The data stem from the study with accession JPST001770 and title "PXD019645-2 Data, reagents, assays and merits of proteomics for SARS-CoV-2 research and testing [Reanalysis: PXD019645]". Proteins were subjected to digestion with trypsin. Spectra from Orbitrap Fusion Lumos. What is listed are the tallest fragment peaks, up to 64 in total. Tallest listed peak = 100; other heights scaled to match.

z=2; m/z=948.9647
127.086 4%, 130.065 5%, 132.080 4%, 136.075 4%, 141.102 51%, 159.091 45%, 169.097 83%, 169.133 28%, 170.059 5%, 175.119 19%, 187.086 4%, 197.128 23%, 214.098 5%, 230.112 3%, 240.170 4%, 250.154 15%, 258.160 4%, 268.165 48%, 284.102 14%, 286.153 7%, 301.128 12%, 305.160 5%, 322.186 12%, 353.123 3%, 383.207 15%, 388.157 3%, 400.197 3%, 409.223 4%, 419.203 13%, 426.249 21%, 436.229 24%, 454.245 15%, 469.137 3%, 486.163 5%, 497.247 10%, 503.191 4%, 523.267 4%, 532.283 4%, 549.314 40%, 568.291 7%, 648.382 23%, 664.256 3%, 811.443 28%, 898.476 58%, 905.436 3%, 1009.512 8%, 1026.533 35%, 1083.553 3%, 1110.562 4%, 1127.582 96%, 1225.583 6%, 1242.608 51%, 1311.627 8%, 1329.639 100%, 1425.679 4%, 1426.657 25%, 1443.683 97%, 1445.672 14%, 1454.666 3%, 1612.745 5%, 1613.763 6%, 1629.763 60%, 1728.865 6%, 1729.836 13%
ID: APVWNSDTQSYVLNFR, probability 99%
PTMs: none
Molecular formula: C86H125N23O26
Calculated mass: 1895.9166 Da
Error: -0.9 ppm
Bond coverage: 14 of 15
Precursor neutral mass: 1895.915 Da
Stretches of unproven order: A1-P2
Assignments:
136.08,Imm-Y
141.10,a2
159.09,Imm-W
169.10,b2
169.13,int PV-CO
175.12,y1
197.13,int PV
230.11,int TQ
240.17,a3
250.15,b3-H2O
258.16,int VW-CO
268.17,b3
286.15,int VW
301.13,int WN
305.16,y2-NH3
322.19,y2
383.21,int PVW
400.20,int VWN
419.20,y3-NH3
426.25,a4
436.23,y3
454.25,b4
497.25,int PVWN
503.19,int WNSD
532.28,y4-NH3
549.31,y4
568.29,b5
648.38,y5
811.44,y6
898.48,y7
1009.51,y8-NH3
1026.53,y8
1110.56,y9-NH3
1127.58,y9
1225.58,y10-NH3
1242.61,y10
1311.63,y11-H2O
1329.64,y11
1425.68,y12-H2O
1426.66,y12-NH3
1443.68,y12
1612.75,y13-NH3
1629.76,y13